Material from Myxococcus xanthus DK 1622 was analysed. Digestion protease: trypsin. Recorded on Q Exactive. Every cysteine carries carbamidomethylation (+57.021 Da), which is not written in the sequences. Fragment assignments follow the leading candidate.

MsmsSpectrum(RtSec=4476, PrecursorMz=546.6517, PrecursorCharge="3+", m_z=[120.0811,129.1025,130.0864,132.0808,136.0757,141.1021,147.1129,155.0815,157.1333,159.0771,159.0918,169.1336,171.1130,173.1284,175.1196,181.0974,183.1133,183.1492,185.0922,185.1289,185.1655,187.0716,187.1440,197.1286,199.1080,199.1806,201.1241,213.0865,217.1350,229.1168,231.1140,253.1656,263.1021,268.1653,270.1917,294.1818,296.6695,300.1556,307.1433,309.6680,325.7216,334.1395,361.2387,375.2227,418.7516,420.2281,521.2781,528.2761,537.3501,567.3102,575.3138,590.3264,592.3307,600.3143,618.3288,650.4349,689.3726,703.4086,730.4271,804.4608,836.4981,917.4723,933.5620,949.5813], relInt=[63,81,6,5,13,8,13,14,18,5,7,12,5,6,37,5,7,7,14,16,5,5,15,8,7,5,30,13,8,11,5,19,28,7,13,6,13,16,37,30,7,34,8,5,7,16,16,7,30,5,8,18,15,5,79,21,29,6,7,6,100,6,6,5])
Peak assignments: 129.1025 y1-H2O; 130.0864 y1-NH3; 147.1129 y1; 155.0815 internal PG; 157.1333 internal LA-CO; 159.0771 internal AD-CO; 171.1130 internal GI; 175.1196 b3-H2O²⁺; 181.0974 internal PT-H2O; 185.1289 internal LA; 187.0716 internal AD; 199.1080 internal PT; 201.1241 internal DI-CO; 229.1168 internal DI; 253.1656 b2-NH3; 268.1653 internal PGI; 270.1917 b2; 300.1556 internal LAD; 307.1433 y2; 309.6680 y5²⁺; 325.7216 b6²⁺; 361.2387 b7²⁺; 418.7516 b8²⁺; 420.2281 y3; 521.2781 y4; 537.3501 b5; 567.3102 internal PGILAD; 600.3143 y5-H2O; 618.3288 y5; 650.4349 b6; 689.3726 y6; 836.4981 b8; 917.4723 y8; 949.5813 b9
Best match: LRPGILADIAPTLCK
Assignment confidence: 0.99
Modified residues: only the fixed ones
Monoisotopic mass: 1636.9334 Da
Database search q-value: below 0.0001
Precursor neutral mass: 1636.933 Da
Order taken from the database: L1-R2, P3-I5